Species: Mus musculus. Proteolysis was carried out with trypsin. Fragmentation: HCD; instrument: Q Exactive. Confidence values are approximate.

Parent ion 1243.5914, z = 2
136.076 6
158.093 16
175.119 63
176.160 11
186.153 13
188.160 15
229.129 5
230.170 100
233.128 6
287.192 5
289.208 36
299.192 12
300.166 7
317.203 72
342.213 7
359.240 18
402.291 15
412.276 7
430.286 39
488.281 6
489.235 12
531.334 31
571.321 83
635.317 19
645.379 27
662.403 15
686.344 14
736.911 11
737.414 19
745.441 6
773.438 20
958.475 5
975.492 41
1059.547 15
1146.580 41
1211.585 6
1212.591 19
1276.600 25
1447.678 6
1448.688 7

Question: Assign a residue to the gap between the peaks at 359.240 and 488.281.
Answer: Measured gap 129.041 versus residue mass 129.043: a match to glutamate (E).

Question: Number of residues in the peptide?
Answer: Residue count: 19.

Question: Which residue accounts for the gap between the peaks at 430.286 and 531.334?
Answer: Taking the difference yields 101.048, in agreement with threonine (T), residue mass 101.048.

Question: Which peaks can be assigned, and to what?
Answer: 136.08 -> immonium Y | 158.09 -> y1-NH3 | 175.12 -> y1 | 229.13 -> y2-NH3 | 230.17 -> cleaved tag | 289.21 -> a1 | 317.20 -> b1 | 342.21 -> y3-NH3 | 359.24 -> y3 | 402.29 -> a2 | 412.28 -> b2-H2O | 430.29 -> b2 | 488.28 -> y4 | 489.24 -> internal PYLD | 531.33 -> b3 | 571.32 -> y5-CH4SO | 635.32 -> y5 | 645.38 -> b4 | 686.34 -> y6-CH4SO | 745.44 -> a5 | 773.44 -> b5 | 958.48 -> b7-NH3 | 975.49 -> b7 | 1059.55 -> y9-CH4SO | 1146.58 -> y10-CH4SO | 1211.59 -> p-CH4SO(2+) | 1276.60 -> b9 | 1447.68 -> y12-CH4SO | 1448.69 -> y12-CH4SO 13C

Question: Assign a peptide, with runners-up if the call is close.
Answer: [TMT6plex]-SLTNQSDWDSPYLDM[Oxidation]ELAR [99%]

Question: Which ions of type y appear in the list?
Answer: y1, y3, y4 and y5.